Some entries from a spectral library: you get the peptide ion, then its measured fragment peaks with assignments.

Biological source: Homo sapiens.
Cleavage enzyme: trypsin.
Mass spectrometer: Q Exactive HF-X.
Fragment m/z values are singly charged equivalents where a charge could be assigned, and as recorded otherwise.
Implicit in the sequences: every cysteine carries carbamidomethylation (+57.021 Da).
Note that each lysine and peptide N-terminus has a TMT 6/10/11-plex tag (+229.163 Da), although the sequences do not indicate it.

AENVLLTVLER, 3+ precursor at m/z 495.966
1514.573 | 3
1033.015 | 2
843.529 | 3 "y7"
756.445 | 11 "b5"
754.503 | 10
733.482 | 24
730.445 | 51 "y6"
726.508 | 3
716.073 | 3
655.434 | 64
643.361 | 81 "b4"
636.426 | 16
627.442 | 7
617.361 | 41 "y5"
615.366 | 28 "a4"
544.293 | 100 "b3"
541.391 | 27
523.344 | 63
516.315 | 9 "y4"
507.315 | 3
487.245 | 3
466.197 | 15
430.250 | 18 "b2"
428.307 | 31
417.245 | 11 "y3"
402.228 | 4
400.219 | 8 "y3-NH3"
376.276 | 24
345.197 | 2
329.237 | 18
314.207 | 4 "int LTV"
304.161 | 5 "y2"
301.244 | 5
301.207 | 5 "b1"
296.197 | 5 "int LTV-H2O"
287.135 | 12 "y2-NH3"
269.125 | 4
243.134 | 7
235.119 | 4
230.170 | 30 "cleaved tag"
229.131 | 3
219.149 | 2
215.139 | 8
213.221 | 70
211.144 | 5
207.539 | 2
206.742 | 2
201.123 | 10
187.144 | 3
185.165 | 2
183.149 | 36
182.081 | 3
175.119 | 38 "y1"
173.128 | 7
172.329 | 2
170.528 | 3
165.258 | 2
159.092 | 6
158.093 | 5 "y1-NH3"
150.265 | 2
120.081 | 17
116.125 | 4
110.071 | 24
Match probability: 99%

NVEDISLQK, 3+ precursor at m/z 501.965
1849.205 | 45
1846.199 | 19
1832.183 | 3
1775.158 | 4
1695.085 | 10
1689.067 | 17
1687.070 | 5
1515.967 | 10
1287.844 | 56
1215.860 | 4
1146.780 | 4
1132.721 | 8
1129.717 | 18
1125.705 | 9
1002.618 | 7
887.467 | 8 "b6"
869.456 | 20 "b6-H2O"
800.435 | 10 "b5"
758.490 | 4
716.486 | 3
704.450 | 10 "y4"
687.351 | 100 "b4"
647.432 | 4
643.397 | 3
615.366 | 5
603.402 | 5
572.324 | 20 "b3"
544.328 | 3 "a3"
530.347 | 3
504.334 | 55 "y2"
496.995 | 3
489.359 | 12
487.307 | 18 "y2-NH3"
486.322 | 3 "y2-H2O"
443.281 | 18 "b2"
435.232 | 3
415.286 | 7 "a2"
386.260 | 3
376.275 | 77 "y1"
344.212 | 14 "b1"
343.257 | 3
313.243 | 3
248.180 | 7
248.124 | 3
244.158 | 8 "y2-NH3++"
243.665 | 6
230.170 | 70 "cleaved tag"
213.637 | 4
213.628 | 8
201.123 | 10 "int IS"
188.159 | 4
186.153 | 3
183.113 | 4 "int IS-H2O"
176.159 | 3
175.119 | 7
173.150 | 4
173.128 | 15 "int IS-CO"
155.118 | 3
147.076 | 4
136.076 | 5
120.081 | 7
110.071 | 28
102.055 | 8 "imm(E)"
101.071 | 5 "imm(Q)"
Match probability: 99%